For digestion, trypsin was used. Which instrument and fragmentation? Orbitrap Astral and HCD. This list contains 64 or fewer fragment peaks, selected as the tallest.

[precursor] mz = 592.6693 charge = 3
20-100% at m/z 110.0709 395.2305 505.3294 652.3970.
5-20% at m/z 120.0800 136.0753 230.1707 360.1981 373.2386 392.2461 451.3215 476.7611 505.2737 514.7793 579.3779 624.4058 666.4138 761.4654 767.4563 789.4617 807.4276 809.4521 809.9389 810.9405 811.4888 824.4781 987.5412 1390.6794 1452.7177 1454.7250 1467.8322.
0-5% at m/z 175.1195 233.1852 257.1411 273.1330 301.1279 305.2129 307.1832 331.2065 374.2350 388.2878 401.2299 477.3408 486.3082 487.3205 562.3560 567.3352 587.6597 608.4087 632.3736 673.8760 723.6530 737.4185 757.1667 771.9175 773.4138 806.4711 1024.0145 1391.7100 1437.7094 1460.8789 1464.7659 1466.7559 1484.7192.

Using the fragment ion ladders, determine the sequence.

Neutral mass 1774.986 Da (precursor m/z 592.6693, 3+).

The y-ion series, read from the C-terminus, with a start of 19.018 (water plus a proton):
y1 451.3215: +432.3037 = K(+304.21)
y2 579.3779: +128.0564 = Q
y3 666.4138: +87.0359 = S
y4 767.4563: +101.0425 = T
y5 824.4781: +57.0218 = G
y6 987.5412: +163.0631 = Y
Remainder from the last y ion to MH+: 788.45 = a gap that this step does not resolve

The b ladder begins at 1.007 (a proton) and is read from the N-terminus:
b1 392.2461: +391.2388 = S with the terminal +304.21
b2 505.3294: +113.0833 = L/I
b3 652.3970: +147.0676 = F
b4 789.4617: +137.0647 = H

matched_peptide = (+304.21)-SIFHYGTSQK(+304.21); calculated_mass = 1774.986 Da. The masses do not tell L from I, so that choice is not read from the ladders.

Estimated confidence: near certain
Marked peaks:
- b3, 652.3970
- imm. H, 110.0709
- b4(2+), 395.2305
- b2, 505.3294
- y1, 451.3215
- y5, 824.4781
- b4, 789.4617
- a3, 624.4058
- y6, 987.5412
- imm. Y, 136.0753
- y3, 666.4138
- imm. F, 120.0800
- b6(2+), 505.2737
- b5(2+), 476.7611
- y2, 579.3779
- a4, 761.4654
- y4, 767.4563
- b1, 392.2461
- int(HY-CO), 273.1330
- b2-H2O, 487.3205
- cleaved tag, 305.2129
- int(HY), 301.1279
- y2-NH3, 562.3560
- y5-H2O, 806.4711